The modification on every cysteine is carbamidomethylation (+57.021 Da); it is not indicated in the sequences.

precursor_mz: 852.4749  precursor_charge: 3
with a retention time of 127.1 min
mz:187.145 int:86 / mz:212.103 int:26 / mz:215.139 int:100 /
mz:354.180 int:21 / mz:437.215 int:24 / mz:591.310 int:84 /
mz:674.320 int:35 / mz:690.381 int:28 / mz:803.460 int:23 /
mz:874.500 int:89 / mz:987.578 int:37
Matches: {"TILPNFSLDIPAGQTIALVGTTGAGK": "60%"}
Precursor neutral mass: 2554.403 Da
Fragment assignments:
mz:187.145 int:86 (a2) / mz:212.103 int:26 (internal PN) / mz:215.139 int:100 (b2) /
mz:354.180 int:21 (internal PAGQ) / mz:437.215 int:24 (?) / mz:591.310 int:84 (y7) /
mz:674.320 int:35 (?) / mz:690.381 int:28 (y8) / mz:803.460 int:23 (y9) /
mz:874.500 int:89 (y10) / mz:987.578 int:37 (y11)

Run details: The biological material was derived from Microbacterium sp. The sample: strain: Viu2A. Enzyme used for proteolysis: trypsin. Spectra from Q Exactive HF.